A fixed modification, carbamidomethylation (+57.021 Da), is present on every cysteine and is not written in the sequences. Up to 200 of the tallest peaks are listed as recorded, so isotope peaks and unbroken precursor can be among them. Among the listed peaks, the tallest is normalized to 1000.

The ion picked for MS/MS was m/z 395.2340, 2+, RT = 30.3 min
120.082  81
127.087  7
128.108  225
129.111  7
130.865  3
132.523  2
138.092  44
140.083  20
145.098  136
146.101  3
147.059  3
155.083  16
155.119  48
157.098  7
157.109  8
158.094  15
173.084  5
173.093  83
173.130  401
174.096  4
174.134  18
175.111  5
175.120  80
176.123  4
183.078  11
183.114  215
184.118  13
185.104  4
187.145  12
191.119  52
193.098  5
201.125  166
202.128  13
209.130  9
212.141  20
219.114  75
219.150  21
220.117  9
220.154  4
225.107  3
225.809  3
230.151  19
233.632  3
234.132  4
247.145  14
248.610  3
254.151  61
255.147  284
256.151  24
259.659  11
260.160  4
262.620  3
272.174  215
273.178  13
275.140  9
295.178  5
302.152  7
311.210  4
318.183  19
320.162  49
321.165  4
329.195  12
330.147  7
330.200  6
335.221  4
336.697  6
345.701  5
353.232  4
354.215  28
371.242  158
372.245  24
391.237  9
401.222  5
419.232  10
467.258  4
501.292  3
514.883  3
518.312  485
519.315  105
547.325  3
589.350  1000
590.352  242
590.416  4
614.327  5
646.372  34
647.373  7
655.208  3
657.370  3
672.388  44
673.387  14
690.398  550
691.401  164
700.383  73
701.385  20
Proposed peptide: VTAFVPR, probability 99%
Modified residues: none; Elemental formula: C37H60N10O9; Calculated mass: 788.4545 Da; Mass error: -1.3 ppm; Intensity explained: 88%; Source protein: Small ribosomal subunit protein uS12 (LOC113494599, A0A7E5VKI7); Residues: 81-87; Precursor neutral mass: 788.453 Da; Residues whose order the peaks leave open: none
Assigned peaks: 120.082 imm F, 145.098 int(TA-CO), 146.101 int(TA-CO) iso1, 155.083 int(TA-H2O), 157.109 y1-H2O, 158.094 y1-NH3, 173.093 int(TA), 173.130 a2, 174.096 int(TA) iso1, 174.134 a2 iso1, 175.120 y1, 176.123 y1 iso1, 183.114 b2-H2O, 184.118 b2-H2O iso1, 191.119 int(AF-CO), 201.125 b2, 202.128 b2 iso1, 219.114 int(AF), 219.150 int(FV-CO), 220.117 int(AF) iso1, 220.154 int(FV-CO) iso1, 247.145 int(FV), 254.151 b3-H2O, 255.147 y2-NH3, 256.151 y2-NH3 iso1, 259.659 y4 2+, 260.160 y4 2+ iso1, 272.174 y2, 273.178 y2 iso1, 295.178 y5 2+, 302.152 int(TAF-H2O), 318.183 int(AFV), 320.162 int(TAF), 321.165 int(TAF) iso1, 336.697 y6-H2O 2+, 345.701 y6 2+, 353.232 y3-H2O, 354.215 y3-NH3, 371.242 y3, 372.245 y3 iso1, 391.237 a4, 401.222 b4-H2O, 419.232 b4, 518.312 y4, 519.315 y4 iso1, 589.350 y5, 590.352 y5 iso1, 672.388 y6-H2O, 673.387 y6-H2O iso1, 690.398 y6, 691.401 y6 iso1

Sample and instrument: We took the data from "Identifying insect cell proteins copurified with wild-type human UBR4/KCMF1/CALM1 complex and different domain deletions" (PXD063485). The analysed material came from Trichoplusia ni. Experimental condition: strain: High Five cells; material: purified recombinant human UBR4/KCMF1/CALM1 complex with copurified insect proteins; extract: HisTrap affinity and size-exclusion purification. Enzymatic digestion was performed using trypsin. Data were collected with HCD fragmentation on Orbitrap Exploris 480.